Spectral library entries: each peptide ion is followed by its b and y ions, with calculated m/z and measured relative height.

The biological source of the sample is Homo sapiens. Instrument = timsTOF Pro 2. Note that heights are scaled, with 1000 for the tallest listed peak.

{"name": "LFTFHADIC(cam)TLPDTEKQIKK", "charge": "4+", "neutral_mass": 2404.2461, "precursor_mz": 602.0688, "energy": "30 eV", "ions": [[261.16, 271, "b2"], [275.21, 134, "y2"], [322.73, 184, "y5 2+"], [362.21, 152, "b3"], [387.25, 133, "y6 2+"], [388.29, 152, "y3"], [416.70, 172, "b7 2+"], [437.77, 236, "y7 2+"], [473.25, 52, "b8 2+"], [495.28, 117, "y8 2+"], [516.35, 200, "y4"], [543.81, 1000, "y9 2+"], [553.26, 214, "b9 2+"], [600.35, 184, "y10 2+"], [603.78, 80, "b10 2+"], [644.45, 184, "y5"], [646.33, 141, "b5"], [650.88, 298, "y11 2+"], [717.37, 178, "b6"], [730.89, 199, "y12 2+"], [773.49, 103, "y6"], [787.43, 155, "y13 2+"], [832.40, 279, "b7"], [844.95, 89, "y14 2+"], [874.54, 206, "y7"], [880.47, 302, "y15 2+"], [881.41, 132, "b15 2+"], [945.46, 66, "b16 2+"], [945.48, 180, "b8"], [949.00, 163, "y16 2+"], [989.56, 155, "y8"], [1009.49, 218, "b17 2+"], [1022.53, 110, "y17 2+"], [1086.62, 786, "y9"], [1105.51, 191, "b9"], [1199.70, 41, "y10"], [1206.56, 134, "b10"], [1300.75, 95, "y11"], [1573.86, 73, "y13"]]}

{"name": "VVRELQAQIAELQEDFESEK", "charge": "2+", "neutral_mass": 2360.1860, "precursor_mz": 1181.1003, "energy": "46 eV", "ions": [[363.19, 713, "y3"], [639.30, 111, "y5"], [725.43, 528, "b6"], [754.33, 1000, "y6"], [1124.51, 731, "y9"]]}

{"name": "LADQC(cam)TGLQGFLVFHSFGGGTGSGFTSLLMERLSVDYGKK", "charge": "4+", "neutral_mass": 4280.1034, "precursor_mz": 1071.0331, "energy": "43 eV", "ions": [[495.29, 587, "y4"], [588.24, 702, "b5"], [689.29, 385, "b6"], [746.31, 827, "b7"], [859.40, 471, "b8"], [987.46, 471, "b9"], [1044.48, 548, "b10"], [1152.09, 1000, "y22 2+"], [1180.60, 567, "y23 2+"], [1194.65, 87, "y10"], [1254.13, 635, "y24 2+"], [1550.77, 548, "b14"]]}

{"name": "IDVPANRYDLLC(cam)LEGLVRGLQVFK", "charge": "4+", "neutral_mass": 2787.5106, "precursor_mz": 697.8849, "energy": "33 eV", "ions": [[328.19, 369, "b3"], [473.80, 776, "y8 2+"], [558.85, 838, "y10 2+"], [623.37, 536, "y11 2+"], [679.91, 709, "y12 2+"], [715.86, 346, "b12 2+"], [759.93, 1000, "y13 2+"], [836.92, 737, "b14 2+"], [930.52, 542, "y16 2+"], [946.58, 536, "y8"], [971.51, 341, "b17 2+"], [1044.51, 296, "b9"], [1116.69, 475, "y10"], [1182.65, 207, "y20 2+"], [1358.82, 357, "y12"]]}

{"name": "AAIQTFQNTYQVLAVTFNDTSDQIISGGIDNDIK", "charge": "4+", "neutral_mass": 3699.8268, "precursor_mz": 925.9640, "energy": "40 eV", "ions": [[256.17, 675, "b3"], [384.22, 296, "b4"], [459.73, 517, "y9 2+"], [485.27, 424, "b5"], [489.27, 409, "y4"], [516.27, 448, "y10 2+"], [572.81, 837, "y11 2+"], [604.29, 434, "y5"], [632.34, 527, "b6"], [636.84, 512, "y12 2+"], [717.38, 281, "y6"], [737.87, 665, "y14 2+"], [760.40, 232, "b7"], [774.40, 350, "y7"], [831.42, 532, "y8"], [874.44, 842, "b8"], [902.93, 355, "y17 2+"], [918.45, 1000, "y9"], [975.49, 483, "b9"], [976.47, 256, "y18 2+"], [1026.99, 655, "y19 2+"], [1031.54, 414, "y10"], [1076.52, 892, "y20 2+"], [1138.55, 202, "b10"], [1144.62, 434, "y11"], [1168.58, 153, "y22 2+"], [1266.61, 123, "b11"], [1272.68, 611, "y12"], [1365.68, 340, "b12"], [1478.76, 281, "b13"], [1549.80, 291, "b14"], [1648.87, 276, "b15"]]}

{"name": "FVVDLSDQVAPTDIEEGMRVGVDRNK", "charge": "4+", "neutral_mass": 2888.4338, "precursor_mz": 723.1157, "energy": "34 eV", "ions": [[247.14, 66, "b2"], [346.21, 562, "b3"], [417.26, 584, "y3"], [461.24, 686, "b4"], [566.31, 701, "y10 2+"], [630.83, 861, "y11 2+"], [695.35, 671, "y12 2+"], [751.89, 993, "y13 2+"], [776.38, 204, "b7"], [787.44, 409, "y7"], [809.40, 737, "y14 2+"], [859.93, 577, "y15 2+"], [904.44, 445, "b8"], [908.45, 708, "y16 2+"], [943.97, 606, "y17 2+"], [993.51, 1000, "y18 2+"], [1003.51, 431, "b9"], [1074.55, 431, "b10"], [1074.58, 533, "y9"], [1115.05, 562, "y20 2+"], [1131.61, 255, "y10"], [1272.65, 795, "b12"]]}